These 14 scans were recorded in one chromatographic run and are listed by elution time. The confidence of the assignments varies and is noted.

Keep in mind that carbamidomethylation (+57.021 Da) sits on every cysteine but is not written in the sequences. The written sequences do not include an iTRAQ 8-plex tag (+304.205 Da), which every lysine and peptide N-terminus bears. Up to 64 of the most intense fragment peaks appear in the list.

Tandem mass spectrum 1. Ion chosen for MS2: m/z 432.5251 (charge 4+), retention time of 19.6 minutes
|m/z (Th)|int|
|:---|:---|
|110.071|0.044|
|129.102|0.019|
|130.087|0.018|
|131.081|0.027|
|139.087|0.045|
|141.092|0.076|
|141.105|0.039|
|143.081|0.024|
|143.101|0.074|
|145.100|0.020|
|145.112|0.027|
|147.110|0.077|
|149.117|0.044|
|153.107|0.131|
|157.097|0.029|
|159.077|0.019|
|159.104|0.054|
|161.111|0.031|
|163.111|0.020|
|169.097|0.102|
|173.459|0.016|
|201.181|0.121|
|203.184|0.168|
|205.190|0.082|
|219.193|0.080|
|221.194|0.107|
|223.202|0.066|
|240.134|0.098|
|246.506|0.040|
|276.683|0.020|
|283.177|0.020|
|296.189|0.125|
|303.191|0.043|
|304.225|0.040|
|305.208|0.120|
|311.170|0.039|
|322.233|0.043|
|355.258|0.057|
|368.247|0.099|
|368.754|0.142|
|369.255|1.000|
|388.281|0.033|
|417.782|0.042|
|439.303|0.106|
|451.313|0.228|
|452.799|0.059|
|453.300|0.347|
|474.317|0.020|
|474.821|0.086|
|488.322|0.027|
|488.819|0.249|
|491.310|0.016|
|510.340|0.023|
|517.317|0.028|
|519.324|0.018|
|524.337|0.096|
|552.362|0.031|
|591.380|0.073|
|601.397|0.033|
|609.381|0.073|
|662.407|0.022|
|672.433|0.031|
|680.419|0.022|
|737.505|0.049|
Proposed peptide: KPAAAAGTK (confidence 0.99)
Mods: only the fixed ones
Monoisotopic mass: 1726.0869 Da
Intensity explained: 51%
Measured neutral mass: 1726.071 Da
Order taken from the database: none
Peak labels: internal GT-CO at 131.08, internal AA at 143.08, internal GT at 159.08, internal PA at 169.10, y2++ at 276.68, y3-H2O++ at 296.19, tag ion at 305.21, internal PAAA at 311.17, b1++ at 369.26, b2++ at 417.78, y1 at 451.31, b3++ at 453.30, b4++ at 488.82, b5++ at 524.34, y2 at 552.36, y3 at 609.38, y4-H2O at 662.41, y4 at 680.42, b1 at 737.51

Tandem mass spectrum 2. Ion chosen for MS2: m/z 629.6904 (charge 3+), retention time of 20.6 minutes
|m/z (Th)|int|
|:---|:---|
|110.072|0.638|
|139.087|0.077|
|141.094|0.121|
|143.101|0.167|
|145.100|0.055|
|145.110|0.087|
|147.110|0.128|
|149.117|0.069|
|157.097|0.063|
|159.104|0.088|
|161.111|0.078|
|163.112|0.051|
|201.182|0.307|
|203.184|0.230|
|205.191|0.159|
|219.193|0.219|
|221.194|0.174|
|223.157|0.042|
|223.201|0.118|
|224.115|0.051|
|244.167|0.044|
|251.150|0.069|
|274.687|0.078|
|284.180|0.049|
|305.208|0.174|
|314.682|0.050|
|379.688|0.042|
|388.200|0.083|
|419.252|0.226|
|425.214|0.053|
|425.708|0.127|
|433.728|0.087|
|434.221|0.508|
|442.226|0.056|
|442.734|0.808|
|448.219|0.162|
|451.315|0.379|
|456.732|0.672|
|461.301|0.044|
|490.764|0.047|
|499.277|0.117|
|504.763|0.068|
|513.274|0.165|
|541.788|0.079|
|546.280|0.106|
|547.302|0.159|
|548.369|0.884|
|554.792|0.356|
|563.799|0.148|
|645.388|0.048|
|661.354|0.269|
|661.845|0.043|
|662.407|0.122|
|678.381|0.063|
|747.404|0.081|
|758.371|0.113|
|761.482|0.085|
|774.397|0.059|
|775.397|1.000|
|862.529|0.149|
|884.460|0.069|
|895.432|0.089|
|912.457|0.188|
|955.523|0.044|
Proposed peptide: NQNNHLTVNPK (confidence 0.99)
Mods: only the fixed ones
Monoisotopic mass: 1886.0584 Da
Intensity explained: 55%
Measured neutral mass: 1886.049 Da
Order taken from the database: Q2-N3
Peak labels: imm(H) at 110.07, internal HL-CO at 223.16, internal HL at 251.15, y2++ at 274.69, b1 at 419.25, b5-NH3++ at 448.22, y1 at 451.32, b5++ at 456.73, b6-NH3++ at 504.76, b6++ at 513.27, y2 at 548.37, b7-H2O++ at 554.79, b7++ at 563.80, y3-NH3 at 645.39, b3 at 661.35, b9-NH3++ at 661.85, y3 at 662.41, a4 at 747.40, b4-NH3 at 758.37, y4 at 761.48, b4 at 775.40, y5 at 862.53, a5 at 884.46, b5-NH3 at 895.43, b5 at 912.46

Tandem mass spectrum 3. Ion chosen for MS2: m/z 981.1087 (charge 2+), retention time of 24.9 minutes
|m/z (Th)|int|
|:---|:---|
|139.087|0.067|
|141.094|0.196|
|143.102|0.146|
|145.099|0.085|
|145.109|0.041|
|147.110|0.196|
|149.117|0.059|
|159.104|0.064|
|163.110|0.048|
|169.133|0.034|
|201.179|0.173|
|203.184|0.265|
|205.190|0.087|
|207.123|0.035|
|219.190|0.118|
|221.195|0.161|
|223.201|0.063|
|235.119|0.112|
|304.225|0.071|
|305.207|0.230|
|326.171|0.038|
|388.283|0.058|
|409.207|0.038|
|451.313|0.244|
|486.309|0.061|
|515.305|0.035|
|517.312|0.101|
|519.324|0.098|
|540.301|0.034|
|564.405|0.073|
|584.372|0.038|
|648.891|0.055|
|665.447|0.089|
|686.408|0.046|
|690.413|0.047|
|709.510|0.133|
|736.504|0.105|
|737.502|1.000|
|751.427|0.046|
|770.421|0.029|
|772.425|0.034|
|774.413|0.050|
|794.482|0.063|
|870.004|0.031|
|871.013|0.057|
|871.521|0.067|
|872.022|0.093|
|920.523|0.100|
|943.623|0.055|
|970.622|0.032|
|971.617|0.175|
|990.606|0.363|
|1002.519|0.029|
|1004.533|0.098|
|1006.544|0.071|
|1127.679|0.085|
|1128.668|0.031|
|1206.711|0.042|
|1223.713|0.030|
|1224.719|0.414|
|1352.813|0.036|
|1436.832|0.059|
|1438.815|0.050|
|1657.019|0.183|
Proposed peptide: KPHPVETLK (confidence 0.99)
Mods: only the fixed ones
Monoisotopic mass: 1960.2238 Da
Intensity explained: 45%
Measured neutral mass: 1960.203 Da
Order taken from the database: P4-V5
Peak labels: internal PH-CO at 207.12, internal PH at 235.12, internal PVE at 326.17, y1 at 451.31, internal PVETL at 540.30, y2 at 564.41, b5++ at 584.37, b6++ at 648.89, y3 at 665.45, b7-H2O++ at 690.41, a1 at 709.51, b1 at 737.50, y4 at 794.48, a3 at 943.62, b3 at 971.62, y6 at 990.61, y7 at 1127.68, y8-H2O at 1206.71, y8 at 1224.72

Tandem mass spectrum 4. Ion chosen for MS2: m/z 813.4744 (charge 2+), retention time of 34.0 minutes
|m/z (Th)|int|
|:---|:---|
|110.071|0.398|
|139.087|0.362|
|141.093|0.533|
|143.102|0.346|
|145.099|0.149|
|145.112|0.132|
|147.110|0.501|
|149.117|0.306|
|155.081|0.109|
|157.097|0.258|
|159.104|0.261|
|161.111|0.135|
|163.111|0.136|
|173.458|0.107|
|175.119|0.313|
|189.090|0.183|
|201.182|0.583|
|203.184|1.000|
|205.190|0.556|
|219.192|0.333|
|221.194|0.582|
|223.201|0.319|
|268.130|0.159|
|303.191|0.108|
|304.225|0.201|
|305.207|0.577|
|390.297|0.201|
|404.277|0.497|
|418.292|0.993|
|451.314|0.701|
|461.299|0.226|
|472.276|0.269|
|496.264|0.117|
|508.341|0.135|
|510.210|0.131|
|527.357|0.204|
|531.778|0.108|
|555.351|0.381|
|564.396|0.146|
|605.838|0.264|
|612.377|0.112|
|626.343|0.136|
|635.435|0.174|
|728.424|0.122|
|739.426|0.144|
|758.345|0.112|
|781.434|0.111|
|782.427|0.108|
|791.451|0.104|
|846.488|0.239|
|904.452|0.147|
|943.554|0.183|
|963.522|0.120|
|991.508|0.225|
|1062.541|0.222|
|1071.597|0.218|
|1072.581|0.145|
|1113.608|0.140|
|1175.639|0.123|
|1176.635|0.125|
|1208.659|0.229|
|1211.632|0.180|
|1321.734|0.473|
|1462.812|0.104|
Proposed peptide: LHGSYEALK (confidence 0.99)
Mods: only the fixed ones
Monoisotopic mass: 1624.9398 Da
Intensity explained: 27%
Measured neutral mass: 1624.934 Da
Order taken from the database: S4-E6
Peak labels: imm(H) at 110.07, a1 at 390.30, b1 at 418.29, y1 at 451.31, b6++ at 496.26, a2 at 527.36, b7++ at 531.78, b2 at 555.35, y2 at 564.40, b3 at 612.38, y3 at 635.44, b6 at 991.51, b7 at 1062.54, y7 at 1071.60, b8 at 1175.64, b8 13C at 1176.64, y8 at 1208.66

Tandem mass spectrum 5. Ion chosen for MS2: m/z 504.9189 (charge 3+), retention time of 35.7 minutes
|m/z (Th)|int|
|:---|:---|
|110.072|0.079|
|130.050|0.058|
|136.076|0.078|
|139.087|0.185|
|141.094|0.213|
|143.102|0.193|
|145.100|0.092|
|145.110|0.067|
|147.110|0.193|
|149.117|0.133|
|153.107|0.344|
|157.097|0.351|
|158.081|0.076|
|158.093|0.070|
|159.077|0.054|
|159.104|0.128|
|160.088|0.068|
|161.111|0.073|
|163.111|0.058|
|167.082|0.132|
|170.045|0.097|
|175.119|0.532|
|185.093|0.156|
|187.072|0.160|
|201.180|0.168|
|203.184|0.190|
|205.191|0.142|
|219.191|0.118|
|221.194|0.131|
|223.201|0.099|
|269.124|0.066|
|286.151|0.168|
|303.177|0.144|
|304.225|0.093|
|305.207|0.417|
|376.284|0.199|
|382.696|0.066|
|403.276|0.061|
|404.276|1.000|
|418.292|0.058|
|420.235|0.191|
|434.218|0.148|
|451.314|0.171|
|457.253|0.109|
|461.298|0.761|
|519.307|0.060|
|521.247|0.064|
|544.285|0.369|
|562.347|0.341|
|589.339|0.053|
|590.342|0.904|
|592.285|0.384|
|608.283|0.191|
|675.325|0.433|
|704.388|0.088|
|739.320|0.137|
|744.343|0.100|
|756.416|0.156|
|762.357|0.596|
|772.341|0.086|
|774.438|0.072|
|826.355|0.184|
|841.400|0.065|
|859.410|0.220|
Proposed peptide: VGEPSM[Oxidation]SAMQR (confidence 0.55); alternatively VGEPSMSAM[Oxidation]QR (confidence 0.40)
The site of the modification is ambiguous.
Measured neutral mass: 1511.735 Da
Peak labels, taking the likeliest candidate: internal PS-CO at 157.10, y1-NH3 at 158.09, internal SA at 159.08, internal PS-H2O at 167.08, y1 at 175.12, internal PS at 185.09, internal GE at 187.07, y2-NH3 at 286.15, y2 at 303.18, a1 at 376.28, b1 at 404.28, y3 at 434.22, b2 at 461.30, a3 at 562.35, b3 at 590.34, y5 at 592.29, y6-CH4SO at 675.33, y6 at 739.32, b5-H2O at 756.42, y7-CH4SO at 762.36, b5 at 774.44, y7 at 826.36, y8-CH4SO at 859.41

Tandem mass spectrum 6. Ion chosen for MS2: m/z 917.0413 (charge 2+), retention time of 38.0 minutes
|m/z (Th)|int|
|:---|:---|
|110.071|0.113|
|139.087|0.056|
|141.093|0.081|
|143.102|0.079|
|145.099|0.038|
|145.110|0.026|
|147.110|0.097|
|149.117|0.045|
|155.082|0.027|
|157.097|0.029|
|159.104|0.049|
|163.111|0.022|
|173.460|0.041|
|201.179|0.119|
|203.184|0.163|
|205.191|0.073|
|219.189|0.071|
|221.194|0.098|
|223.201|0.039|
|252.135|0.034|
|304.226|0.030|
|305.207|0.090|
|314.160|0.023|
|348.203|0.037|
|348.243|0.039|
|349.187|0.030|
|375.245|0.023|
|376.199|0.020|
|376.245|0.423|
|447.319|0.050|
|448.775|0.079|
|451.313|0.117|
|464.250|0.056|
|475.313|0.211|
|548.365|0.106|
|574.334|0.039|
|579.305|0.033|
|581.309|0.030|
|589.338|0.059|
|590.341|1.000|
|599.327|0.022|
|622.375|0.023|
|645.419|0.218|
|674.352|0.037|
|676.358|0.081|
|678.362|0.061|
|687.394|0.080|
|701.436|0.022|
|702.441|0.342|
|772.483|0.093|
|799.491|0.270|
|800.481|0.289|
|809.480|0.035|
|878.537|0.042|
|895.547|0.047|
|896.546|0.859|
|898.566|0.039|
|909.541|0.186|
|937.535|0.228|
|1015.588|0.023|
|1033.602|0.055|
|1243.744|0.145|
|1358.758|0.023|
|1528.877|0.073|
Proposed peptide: AVDPLHPPGPPK (confidence 0.99)
Mods: only the fixed ones
Monoisotopic mass: 1832.0770 Da
Intensity explained: 71%
Measured neutral mass: 1832.068 Da
Order taken from the database: none
Peak labels: imm(H) at 110.07, internal PG at 155.08, internal PLH at 348.20, internal PPGP at 349.19, b1 at 376.25, a2 at 447.32, y6++ at 448.78, y1 at 451.31, b2 at 475.31, y2 at 548.37, b3 at 590.34, internal PLHPPG at 599.33, y9++ at 622.38, y3 at 645.42, b4 at 687.39, y4 at 702.44, a5 at 772.48, y5 at 799.49, b5 at 800.48, y6 at 896.55, a6 at 909.54, b6 at 937.54, y7 at 1033.60, y9 at 1243.74, y10 at 1358.76

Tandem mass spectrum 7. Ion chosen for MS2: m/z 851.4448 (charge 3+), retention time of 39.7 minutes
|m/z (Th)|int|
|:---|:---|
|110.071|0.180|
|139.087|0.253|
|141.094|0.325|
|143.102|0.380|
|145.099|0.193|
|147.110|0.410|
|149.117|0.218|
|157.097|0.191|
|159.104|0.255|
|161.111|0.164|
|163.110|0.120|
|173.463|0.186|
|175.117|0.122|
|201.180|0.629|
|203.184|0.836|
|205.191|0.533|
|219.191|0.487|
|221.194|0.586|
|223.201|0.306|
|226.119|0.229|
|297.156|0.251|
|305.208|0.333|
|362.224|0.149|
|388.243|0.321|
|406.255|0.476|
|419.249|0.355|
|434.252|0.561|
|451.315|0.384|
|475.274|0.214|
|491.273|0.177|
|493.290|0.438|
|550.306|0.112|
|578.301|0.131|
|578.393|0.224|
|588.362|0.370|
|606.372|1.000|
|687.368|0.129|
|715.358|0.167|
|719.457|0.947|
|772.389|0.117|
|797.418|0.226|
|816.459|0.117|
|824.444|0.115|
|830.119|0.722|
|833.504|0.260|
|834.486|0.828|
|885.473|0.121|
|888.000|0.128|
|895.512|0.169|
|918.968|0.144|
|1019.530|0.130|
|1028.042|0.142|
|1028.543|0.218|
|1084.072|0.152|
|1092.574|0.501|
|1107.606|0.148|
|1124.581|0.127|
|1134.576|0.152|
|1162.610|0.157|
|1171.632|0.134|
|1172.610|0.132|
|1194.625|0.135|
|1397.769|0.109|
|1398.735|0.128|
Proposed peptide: EGSHGLSM[Oxidation]LGRPDIEMAK (confidence 0.90)
Mods: oxidation on M8
Monoisotopic mass: 2551.3348 Da
Intensity explained: 17%
Measured neutral mass: 2551.313 Da
Order taken from the database: S7-R11, P12-D13, I14-A17
Peak labels: imm(H) at 110.07, tag ion at 305.21, a1 at 406.26, b1 at 434.25, y1 at 451.32, b2 at 491.27, a3 at 550.31, b3 at 578.30, a4 at 687.37, b4 at 715.36, b5 at 772.39, b6 at 885.47, y5 at 895.51, y7 at 1107.61

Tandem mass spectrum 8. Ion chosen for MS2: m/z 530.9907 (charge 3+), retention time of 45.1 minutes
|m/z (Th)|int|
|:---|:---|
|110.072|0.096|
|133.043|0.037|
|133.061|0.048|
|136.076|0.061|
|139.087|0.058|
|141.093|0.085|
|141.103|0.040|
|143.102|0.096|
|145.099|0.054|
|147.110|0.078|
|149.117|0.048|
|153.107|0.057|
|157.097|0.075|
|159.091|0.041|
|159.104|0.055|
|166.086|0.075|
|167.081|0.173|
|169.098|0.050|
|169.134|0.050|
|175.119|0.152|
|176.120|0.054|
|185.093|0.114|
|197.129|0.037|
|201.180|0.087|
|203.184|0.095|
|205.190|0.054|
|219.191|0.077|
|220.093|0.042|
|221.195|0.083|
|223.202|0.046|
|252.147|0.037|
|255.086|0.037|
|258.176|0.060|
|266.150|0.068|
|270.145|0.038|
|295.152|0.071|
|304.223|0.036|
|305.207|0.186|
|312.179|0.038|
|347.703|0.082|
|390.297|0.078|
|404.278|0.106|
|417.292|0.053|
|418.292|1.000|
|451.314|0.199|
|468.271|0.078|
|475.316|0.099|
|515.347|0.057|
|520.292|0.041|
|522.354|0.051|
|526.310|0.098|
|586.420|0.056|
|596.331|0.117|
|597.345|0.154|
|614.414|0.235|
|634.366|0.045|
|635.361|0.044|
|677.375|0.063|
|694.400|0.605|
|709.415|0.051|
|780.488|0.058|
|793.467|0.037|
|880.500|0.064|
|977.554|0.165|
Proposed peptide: LPVPSVPATIHR (confidence 0.99)
Mods: only the fixed ones
Monoisotopic mass: 1589.9560 Da
Intensity explained: 58%
Measured neutral mass: 1589.950 Da
Order taken from the database: T9-I10
Peak labels: imm(H) at 110.07, internal PA-CO at 141.10, internal PS-CO at 157.10, internal PS-H2O at 167.08, internal PA at 169.10, internal PV-CO at 169.13, y1 at 175.12, internal PS at 185.09, internal PV at 197.13, internal PAT at 270.15, y2-NH3 at 295.15, y2 at 312.18, y6++ at 347.70, a1 at 390.30, b1 at 418.29, b2 at 515.35, y4 at 526.31, a3 at 586.42, y5 at 597.35, b3 at 614.41, y6-NH3 at 677.38, y6 at 694.40, b5-H2O at 780.49, y7 at 793.47, y8 at 880.50, y9 at 977.55

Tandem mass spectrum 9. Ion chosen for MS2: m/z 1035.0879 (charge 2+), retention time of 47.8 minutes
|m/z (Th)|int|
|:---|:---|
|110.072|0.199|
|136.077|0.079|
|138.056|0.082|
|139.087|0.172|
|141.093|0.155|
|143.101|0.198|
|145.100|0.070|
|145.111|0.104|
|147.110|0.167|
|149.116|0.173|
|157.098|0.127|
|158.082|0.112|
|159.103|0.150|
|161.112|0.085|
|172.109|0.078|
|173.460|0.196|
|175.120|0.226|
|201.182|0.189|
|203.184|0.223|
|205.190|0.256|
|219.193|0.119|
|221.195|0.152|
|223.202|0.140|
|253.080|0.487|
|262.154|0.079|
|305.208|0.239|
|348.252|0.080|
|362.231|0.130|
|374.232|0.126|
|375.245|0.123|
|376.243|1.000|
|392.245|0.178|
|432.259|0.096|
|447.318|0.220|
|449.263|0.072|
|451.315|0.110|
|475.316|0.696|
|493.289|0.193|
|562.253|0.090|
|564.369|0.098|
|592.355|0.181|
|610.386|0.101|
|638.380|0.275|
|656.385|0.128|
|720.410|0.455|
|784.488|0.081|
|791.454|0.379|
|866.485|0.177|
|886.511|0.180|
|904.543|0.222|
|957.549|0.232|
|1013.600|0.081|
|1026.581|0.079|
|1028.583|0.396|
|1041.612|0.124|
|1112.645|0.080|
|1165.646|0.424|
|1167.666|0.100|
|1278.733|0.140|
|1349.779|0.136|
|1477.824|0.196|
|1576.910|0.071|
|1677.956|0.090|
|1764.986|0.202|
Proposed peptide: STVQALHAAGAQVVAVSR (confidence 0.99)
Mods: only the fixed ones
Monoisotopic mass: 2068.1696 Da
Intensity explained: 38%
Measured neutral mass: 2068.161 Da
Order taken from the database: G10-V14, A15-V16
Peak labels: imm(H) at 110.07, y1 at 175.12, y2 at 262.15, b1 at 392.25, y4 at 432.26, b2 at 493.29, a3 at 564.37, b3 at 592.36, b4 at 720.41, b5 at 791.45, y9 at 886.51, b6 at 904.54, y10 at 957.55, a7 at 1013.60, precursor-NH3++ at 1026.58, y11 at 1028.58, b7 at 1041.61, b8 at 1112.65, y12 at 1165.65, y13 at 1278.73, y14 at 1349.78, y15 at 1477.82, y16 at 1576.91, y17 at 1677.96

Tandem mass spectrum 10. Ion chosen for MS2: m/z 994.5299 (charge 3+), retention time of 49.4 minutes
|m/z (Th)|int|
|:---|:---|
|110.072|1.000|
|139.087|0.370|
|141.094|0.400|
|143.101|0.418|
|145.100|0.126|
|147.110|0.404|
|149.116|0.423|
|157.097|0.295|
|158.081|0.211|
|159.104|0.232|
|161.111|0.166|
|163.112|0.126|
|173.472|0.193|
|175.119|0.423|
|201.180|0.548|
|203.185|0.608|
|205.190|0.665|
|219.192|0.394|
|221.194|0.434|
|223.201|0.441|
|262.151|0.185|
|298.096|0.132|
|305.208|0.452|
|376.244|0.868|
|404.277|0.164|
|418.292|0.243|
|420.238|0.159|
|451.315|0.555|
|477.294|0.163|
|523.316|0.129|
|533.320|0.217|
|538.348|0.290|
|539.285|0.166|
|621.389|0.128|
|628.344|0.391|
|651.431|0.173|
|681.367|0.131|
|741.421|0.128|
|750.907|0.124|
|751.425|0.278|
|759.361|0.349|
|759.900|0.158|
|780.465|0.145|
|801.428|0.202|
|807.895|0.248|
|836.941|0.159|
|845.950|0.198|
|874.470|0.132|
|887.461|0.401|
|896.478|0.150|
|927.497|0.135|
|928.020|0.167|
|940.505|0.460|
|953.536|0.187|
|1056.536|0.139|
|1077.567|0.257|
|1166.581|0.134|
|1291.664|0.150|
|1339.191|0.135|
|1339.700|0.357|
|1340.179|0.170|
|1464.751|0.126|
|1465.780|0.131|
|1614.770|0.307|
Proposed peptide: SKEFMEGTTATLHCELSK (confidence 0.99)
Mods: only the fixed ones
Monoisotopic mass: 2980.5766 Da
Intensity explained: 26%
Measured neutral mass: 2980.568 Da
Order taken from the database: S1-E3, F4-T8, T9-A10
Peak labels: imm(H) at 110.07, y1 at 451.32, b3++ at 477.29, y2 at 538.35, y6++ at 539.29, y3 at 651.43, b8-H2O++ at 750.91, b8++ at 759.90, y4 at 780.47, b9-H2O++ at 801.43, b10-H2O++ at 836.94, b10++ at 845.95, b11-H2O++ at 887.46, b11++ at 896.48, y5 at 940.51, y6 at 1077.57

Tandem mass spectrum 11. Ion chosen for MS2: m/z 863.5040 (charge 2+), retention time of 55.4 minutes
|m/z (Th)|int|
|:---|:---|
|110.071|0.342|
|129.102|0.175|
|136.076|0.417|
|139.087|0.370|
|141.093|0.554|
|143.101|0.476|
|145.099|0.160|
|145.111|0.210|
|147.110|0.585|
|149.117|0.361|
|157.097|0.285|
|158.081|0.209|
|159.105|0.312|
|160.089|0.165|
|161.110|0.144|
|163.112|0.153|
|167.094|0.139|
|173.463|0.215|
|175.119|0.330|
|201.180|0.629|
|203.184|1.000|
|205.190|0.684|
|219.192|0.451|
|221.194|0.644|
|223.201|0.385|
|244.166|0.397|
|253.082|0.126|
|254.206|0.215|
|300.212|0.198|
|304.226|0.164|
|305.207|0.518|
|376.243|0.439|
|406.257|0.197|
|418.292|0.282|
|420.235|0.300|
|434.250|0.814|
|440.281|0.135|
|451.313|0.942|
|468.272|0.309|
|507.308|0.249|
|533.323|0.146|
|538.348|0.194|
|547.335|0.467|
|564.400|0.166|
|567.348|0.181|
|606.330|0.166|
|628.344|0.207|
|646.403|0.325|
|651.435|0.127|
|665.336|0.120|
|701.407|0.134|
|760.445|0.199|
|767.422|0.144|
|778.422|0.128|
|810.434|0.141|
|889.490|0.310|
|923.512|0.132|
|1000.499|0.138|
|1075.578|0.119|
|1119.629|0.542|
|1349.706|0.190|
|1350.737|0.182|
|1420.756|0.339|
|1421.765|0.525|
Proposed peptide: ELVNEWSLK (confidence 0.99)
Mods: only the fixed ones
Monoisotopic mass: 1724.9922 Da
Intensity explained: 18%
Measured neutral mass: 1724.993 Da
Order taken from the database: none
Peak labels: a1 at 406.26, b1 at 434.25, y1 at 451.31, b2 at 547.34, y2 at 564.40, b3 at 646.40, y3 at 651.44, b4 at 760.45, b5 at 889.49, b6 at 1075.58

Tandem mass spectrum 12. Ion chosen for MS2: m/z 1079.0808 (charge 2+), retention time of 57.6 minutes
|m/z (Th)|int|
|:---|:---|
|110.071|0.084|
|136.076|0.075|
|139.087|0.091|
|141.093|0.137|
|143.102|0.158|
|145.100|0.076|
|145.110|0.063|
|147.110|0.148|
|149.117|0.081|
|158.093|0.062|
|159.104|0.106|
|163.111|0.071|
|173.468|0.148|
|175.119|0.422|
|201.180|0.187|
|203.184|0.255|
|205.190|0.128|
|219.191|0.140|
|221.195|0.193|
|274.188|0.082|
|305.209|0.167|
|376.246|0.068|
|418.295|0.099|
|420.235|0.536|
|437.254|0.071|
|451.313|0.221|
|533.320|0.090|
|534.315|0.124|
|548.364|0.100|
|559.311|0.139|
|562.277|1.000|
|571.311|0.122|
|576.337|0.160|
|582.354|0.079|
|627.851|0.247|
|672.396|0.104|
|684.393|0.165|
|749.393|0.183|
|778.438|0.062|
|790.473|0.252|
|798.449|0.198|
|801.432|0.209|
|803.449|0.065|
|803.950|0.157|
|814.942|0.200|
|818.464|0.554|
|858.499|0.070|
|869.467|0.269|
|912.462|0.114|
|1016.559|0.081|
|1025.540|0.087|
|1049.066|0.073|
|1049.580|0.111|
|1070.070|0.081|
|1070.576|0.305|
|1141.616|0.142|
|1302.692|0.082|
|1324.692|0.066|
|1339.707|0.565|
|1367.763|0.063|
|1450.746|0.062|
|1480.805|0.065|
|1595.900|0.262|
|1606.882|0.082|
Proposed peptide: DRLEPPELILDANMAR (confidence 0.99)
Mods: only the fixed ones
Monoisotopic mass: 2156.1566 Da
Intensity explained: 55%
Measured neutral mass: 2156.147 Da
Order taken from the database: L3-E4, P5-E7, L10-D11, A12-A15
Peak labels: y1-NH3 at 158.09, y1 at 175.12, b1 at 420.24, b2-NH3 at 559.31, y5 at 562.28, b2 at 576.34, b8++ at 627.85, b3-NH3 at 672.40, b9++ at 684.39, a4 at 790.47, b11++ at 798.45, b4-NH3 at 801.43, b4 at 818.46, y15++ at 869.47, y9 at 1016.56, precursor-H2O++ at 1070.07, precursor-NH3++ at 1070.58, b7 at 1141.62, y12 at 1339.71, b9 at 1367.76, y13-H2O at 1450.75, b11 at 1595.90

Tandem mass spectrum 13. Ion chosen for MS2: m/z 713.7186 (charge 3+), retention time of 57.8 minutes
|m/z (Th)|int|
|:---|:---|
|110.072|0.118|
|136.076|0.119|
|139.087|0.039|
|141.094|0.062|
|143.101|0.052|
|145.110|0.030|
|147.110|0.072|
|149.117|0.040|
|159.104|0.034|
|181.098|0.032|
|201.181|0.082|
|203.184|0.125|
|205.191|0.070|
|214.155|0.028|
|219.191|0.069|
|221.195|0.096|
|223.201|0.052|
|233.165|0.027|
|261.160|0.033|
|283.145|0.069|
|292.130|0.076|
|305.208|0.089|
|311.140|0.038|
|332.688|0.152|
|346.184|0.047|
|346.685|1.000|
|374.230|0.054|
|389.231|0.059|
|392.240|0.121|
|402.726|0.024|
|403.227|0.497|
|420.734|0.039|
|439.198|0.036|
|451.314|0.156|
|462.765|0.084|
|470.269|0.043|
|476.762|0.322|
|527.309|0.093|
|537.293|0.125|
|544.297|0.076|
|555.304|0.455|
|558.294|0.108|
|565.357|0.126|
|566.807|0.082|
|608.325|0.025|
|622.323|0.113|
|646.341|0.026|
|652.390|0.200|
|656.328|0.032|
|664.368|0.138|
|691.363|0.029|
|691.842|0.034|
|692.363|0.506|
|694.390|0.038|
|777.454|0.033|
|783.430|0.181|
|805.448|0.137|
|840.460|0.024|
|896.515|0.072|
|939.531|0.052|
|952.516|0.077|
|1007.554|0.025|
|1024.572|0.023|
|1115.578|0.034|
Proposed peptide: SYHIFYQIMSNK (confidence 0.99)
Mods: only the fixed ones
Monoisotopic mass: 2138.1444 Da
Intensity explained: 73%
Measured neutral mass: 2138.134 Da
Order taken from the database: none
Peak labels: imm(H) at 110.07, imm(Y) at 136.08, internal IF-CO at 233.17, internal IF at 261.16, internal FY-CO at 283.15, internal YQ at 292.13, internal FY at 311.14, b3++ at 346.69, b1 at 392.24, b4++ at 403.23, internal FYQ at 439.20, y1 at 451.31, b5++ at 476.76, a2 at 527.31, b2-H2O at 537.29, b2 at 555.30, b6++ at 558.29, y2 at 565.36, b7++ at 622.32, y3 at 652.39, a3 at 664.37, b3 at 692.36, a4 at 777.45, y4 at 783.43, b4 at 805.45, y5 at 896.52, b5 at 952.52, y6-NH3 at 1007.55, y6 at 1024.57, b6 at 1115.58

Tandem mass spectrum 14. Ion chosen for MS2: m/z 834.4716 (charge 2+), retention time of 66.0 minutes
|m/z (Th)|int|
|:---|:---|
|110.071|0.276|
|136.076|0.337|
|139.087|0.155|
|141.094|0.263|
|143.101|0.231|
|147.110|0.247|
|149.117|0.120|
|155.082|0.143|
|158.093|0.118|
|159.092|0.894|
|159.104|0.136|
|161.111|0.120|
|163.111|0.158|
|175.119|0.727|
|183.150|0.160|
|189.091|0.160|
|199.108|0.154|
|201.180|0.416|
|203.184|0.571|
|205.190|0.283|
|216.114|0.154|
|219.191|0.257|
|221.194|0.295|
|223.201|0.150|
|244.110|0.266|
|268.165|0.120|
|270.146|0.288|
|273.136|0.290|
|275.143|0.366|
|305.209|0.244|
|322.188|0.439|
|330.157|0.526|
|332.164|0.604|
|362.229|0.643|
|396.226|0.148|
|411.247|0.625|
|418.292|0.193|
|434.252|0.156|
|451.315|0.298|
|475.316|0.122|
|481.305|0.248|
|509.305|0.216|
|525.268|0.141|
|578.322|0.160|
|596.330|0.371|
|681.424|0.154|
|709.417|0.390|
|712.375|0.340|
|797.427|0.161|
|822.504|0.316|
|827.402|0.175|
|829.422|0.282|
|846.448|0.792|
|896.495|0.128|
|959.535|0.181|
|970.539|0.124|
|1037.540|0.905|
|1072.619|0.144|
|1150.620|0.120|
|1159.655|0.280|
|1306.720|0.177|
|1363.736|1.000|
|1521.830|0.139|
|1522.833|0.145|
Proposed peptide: GFSLLPGLQEFR (confidence 0.99)
Mods: only the fixed ones
Monoisotopic mass: 1666.9349 Da
Intensity explained: 29%
Measured neutral mass: 1666.929 Da
Order taken from the database: P6-E10
Peak labels: y1-NH3 at 158.09, y1 at 175.12, internal LPG at 268.17, y2 at 322.19, internal PGLQ at 396.23, a2 at 481.31, b2 at 509.31, internal PGLQE at 525.27, b3-H2O at 578.32, b3 at 596.33, a4 at 681.42, b4 at 709.42, b5 at 822.50, y7-NH3 at 829.42, y7 at 846.45, y8 at 959.54, y9 at 1072.62, y10 at 1159.66, y11 at 1306.72

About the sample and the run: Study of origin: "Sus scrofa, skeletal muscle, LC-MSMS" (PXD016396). Sample species: Sus scrofa domesticus. Recorded for this sample: run type: fraction series; strain: Duroc x Landrace x Large White crossbred; material: longissimus dorsi skeletal muscle; multiplexed diets: control (1.31% lysine), lysine deficiency (0.83% lysine), lysine rescue, pooled reference; fraction: 14. enzyme=trypsin. Instrument and fragmentation method: Orbitrap Fusion, HCD.